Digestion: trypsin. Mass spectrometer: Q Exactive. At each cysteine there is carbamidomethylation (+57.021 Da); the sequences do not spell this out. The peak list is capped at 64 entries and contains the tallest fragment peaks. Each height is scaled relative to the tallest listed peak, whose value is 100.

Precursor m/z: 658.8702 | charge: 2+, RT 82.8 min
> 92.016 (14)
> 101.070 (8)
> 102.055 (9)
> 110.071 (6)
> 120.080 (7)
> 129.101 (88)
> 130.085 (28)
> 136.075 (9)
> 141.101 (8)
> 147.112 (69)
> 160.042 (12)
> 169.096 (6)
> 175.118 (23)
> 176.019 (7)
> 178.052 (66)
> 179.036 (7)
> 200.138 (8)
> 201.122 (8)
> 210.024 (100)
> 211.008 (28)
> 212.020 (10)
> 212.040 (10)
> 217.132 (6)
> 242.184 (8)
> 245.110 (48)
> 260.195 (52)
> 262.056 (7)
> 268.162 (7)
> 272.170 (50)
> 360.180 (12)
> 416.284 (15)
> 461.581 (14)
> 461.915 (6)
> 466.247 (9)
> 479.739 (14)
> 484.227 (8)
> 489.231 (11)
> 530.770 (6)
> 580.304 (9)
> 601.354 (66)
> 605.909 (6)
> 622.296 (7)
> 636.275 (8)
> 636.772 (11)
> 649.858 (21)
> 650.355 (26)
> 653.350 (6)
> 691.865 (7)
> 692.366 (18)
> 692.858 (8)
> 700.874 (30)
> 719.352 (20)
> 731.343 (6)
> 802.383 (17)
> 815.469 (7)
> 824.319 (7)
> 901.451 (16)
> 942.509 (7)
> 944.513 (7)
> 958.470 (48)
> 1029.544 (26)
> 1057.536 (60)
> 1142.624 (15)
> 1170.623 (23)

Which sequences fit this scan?
DMRQTVAVGVIK (near certain, 99%)

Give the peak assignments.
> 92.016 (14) ?
> 101.070 (8) immonium Q
> 102.055 (9) ?
> 110.071 (6) ?
> 120.080 (7) ?
> 129.101 (88) y1-H2O
> 130.085 (28) y1-NH3
> 136.075 (9) ?
> 141.101 (8) ?
> 147.112 (69) y1
> 160.042 (12) ?
> 169.096 (6) ?
> 175.118 (23) ?
> 176.019 (7) ?
> 178.052 (66) ?
> 179.036 (7) ?
> 200.138 (8) ?
> 201.122 (8) ?
> 210.024 (100) ?
> 211.008 (28) ?
> 212.020 (10) ?
> 212.040 (10) ?
> 217.132 (6) ?
> 242.184 (8) y2-H2O
> 245.110 (48) ?
> 260.195 (52) y2
> 262.056 (7) ?
> 268.162 (7) ?
> 272.170 (50) ?
> 360.180 (12) ?
> 416.284 (15) y4
> 461.581 (14) ?
> 461.915 (6) ?
> 466.247 (9) ?
> 479.739 (14) b9²⁺
> 484.227 (8) ?
> 489.231 (11) ?
> 530.770 (6) ?
> 580.304 (9) ?
> 601.354 (66) y11²⁺
> 605.909 (6) ?
> 622.296 (7) ?
> 636.275 (8) ?
> 636.772 (11) ?
> 649.858 (21) prec-H2O²⁺
> 650.355 (26) prec-NH3²⁺
> 653.350 (6) ?
> 691.865 (7) ?
> 692.366 (18) ?
> 692.858 (8) ?
> 700.874 (30) ?
> 719.352 (20) ?
> 731.343 (6) b6
> 802.383 (17) b7
> 815.469 (7) ?
> 824.319 (7) ?
> 901.451 (16) b8
> 942.509 (7) ?
> 944.513 (7) ?
> 958.470 (48) b9
> 1029.544 (26) a10
> 1057.536 (60) b10
> 1142.624 (15) a11
> 1170.623 (23) b11

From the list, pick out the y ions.
y1, y2, y4 and y11.